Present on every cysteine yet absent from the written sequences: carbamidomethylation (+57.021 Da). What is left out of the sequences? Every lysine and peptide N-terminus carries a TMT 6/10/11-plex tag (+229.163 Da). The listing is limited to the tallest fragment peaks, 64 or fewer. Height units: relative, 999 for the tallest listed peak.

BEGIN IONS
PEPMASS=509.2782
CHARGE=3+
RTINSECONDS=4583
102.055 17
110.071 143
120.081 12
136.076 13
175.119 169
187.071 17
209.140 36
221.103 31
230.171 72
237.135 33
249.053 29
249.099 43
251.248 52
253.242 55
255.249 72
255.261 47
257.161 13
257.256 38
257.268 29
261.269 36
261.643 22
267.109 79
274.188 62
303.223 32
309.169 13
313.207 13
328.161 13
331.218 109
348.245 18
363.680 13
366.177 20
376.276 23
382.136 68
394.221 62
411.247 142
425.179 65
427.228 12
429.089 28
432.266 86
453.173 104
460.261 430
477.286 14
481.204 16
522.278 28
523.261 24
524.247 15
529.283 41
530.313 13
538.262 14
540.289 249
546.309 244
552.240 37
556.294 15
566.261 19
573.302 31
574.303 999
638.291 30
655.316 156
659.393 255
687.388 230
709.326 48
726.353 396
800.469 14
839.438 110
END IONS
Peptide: TENLLADEHVR
Confidence: 0.99
Runners-up: n/a
PTMs: only the fixed ones | Chemical formula: C62[13C]4H109N18[15N]O22 | Theoretical neutral mass: 1524.8099 Da | Error: +1.9 ppm | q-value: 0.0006 | Residues whose order the peaks leave open: none
Identified fragments:
  102.055 E immonium
  110.071 H immonium
  175.119 y1+
  187.071 internal AD
  209.140 internal HV-CO
  230.171 whole tag
  237.135 internal HV
  249.099 internal EH-H2O
  257.161 y2-NH3+
  261.643 y4-H2O++
  267.109 internal EH
  274.188 y2+
  303.223 a1+
  328.161 y5++
  331.218 b1+
  363.680 y6++
  366.177 internal EHV
  382.136 internal DEH
  394.221 y3-NH3+
  411.247 y3+
  432.266 a2+
  453.173 internal ADEH
  460.261 b2+
  481.204 internal DEHV
  522.278 y4-H2O+
  523.261 y4-NH3+
  540.289 y4+
  546.309 a3+
  556.294 b3-H2O+
  574.303 b3+
  638.291 y5-NH3+
  655.316 y5+
  659.393 a4+
  687.388 b4+
  709.326 y6-NH3+
  726.353 y6+
  800.469 b5+
  839.438 y7+

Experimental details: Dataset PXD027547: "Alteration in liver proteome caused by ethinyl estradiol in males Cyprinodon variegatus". The sample was prepared from Cyprinodon variegatus. Recorded for this sample: run type: fraction series; material: liver; sex: male; TMT mix: 5 ethinyl estradiol 100 ng/L pools and 5 solvent control (DMSO) pools; time: 7 days exposure. Proteins were proteolysed with trypsin. Recorded on LTQ Orbitrap Elite.